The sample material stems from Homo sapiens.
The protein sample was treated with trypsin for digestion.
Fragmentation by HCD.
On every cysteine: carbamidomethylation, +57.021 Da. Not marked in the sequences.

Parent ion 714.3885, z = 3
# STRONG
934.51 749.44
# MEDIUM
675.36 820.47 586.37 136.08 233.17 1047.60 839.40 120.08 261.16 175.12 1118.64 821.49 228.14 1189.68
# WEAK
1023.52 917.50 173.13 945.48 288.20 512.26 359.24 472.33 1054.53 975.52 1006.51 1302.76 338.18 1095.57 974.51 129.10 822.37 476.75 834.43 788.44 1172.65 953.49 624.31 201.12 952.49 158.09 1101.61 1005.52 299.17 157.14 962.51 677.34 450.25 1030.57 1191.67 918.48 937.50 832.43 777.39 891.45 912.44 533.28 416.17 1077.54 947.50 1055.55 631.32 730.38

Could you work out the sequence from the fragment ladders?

From precursor m/z 714.3885 and charge 3+, the neutral mass comes to 2140.144 Da.

y ions read from the C-terminal end; the starting point is water plus a proton (19.018):
y1 175.12: +156.10 = R
y2 288.20: +113.08 = L/I
y3 359.24: +71.04 = A
y4 472.33: +113.09 = L/I
y5 586.37: +114.04 = N
y6 749.44: +163.07 = Y
y7 820.47: +71.03 = A
y8 934.51: +114.04 = N
y9 1047.60: +113.09 = L/I
y10 1118.64: +71.04 = A
y11 1189.68: +71.04 = A
y12 1302.76: +113.08 = L/I
Taking the last y ion from MH+ leaves 838.39 = an unread stretch

Stepping through the b ions from the N-terminus, beginning from a proton (1.007):
b2 261.16: +260.15 = a gap (could be F + L/I, in either order)
b(n) 839.40: +578.24 = an unread stretch
b(n) 952.49: +113.09 = L/I
b(n) 1023.52: +71.03 = A

Reading, N- to C-terminus: (260.15 Da)(578.24 Da)LAALNAYNLALR (unresolved stretches are given as masses). Any L could be I.

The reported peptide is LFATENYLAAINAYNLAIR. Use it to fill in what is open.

- LF: calculated 260.152, observed 260.15
- ATENY: calculated 578.234, observed 578.24
Peptide mass: 2140.132 Da (calculated).

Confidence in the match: 0.99
Labelled peaks:
934.51 y8
749.44 y6
820.47 y7
586.37 y5
136.08 Imm-Y
233.17 a2
1047.60 y9
839.40 b7
120.08 Imm-F
261.16 b2
175.12 y1
1118.64 y10
228.14 internal IN
1189.68 y11
1023.52 b9
288.20 y2
359.24 y3
472.33 y4
1302.76 y12
822.37 b7-NH3
1172.65 y11-NH3
953.49 b8 M+1
952.49 b8
158.09 y1-NH3
1101.61 y10-NH3
1005.52 b9-H2O
299.17 internal AIN
1030.57 y9-NH3
1077.54 b10-NH3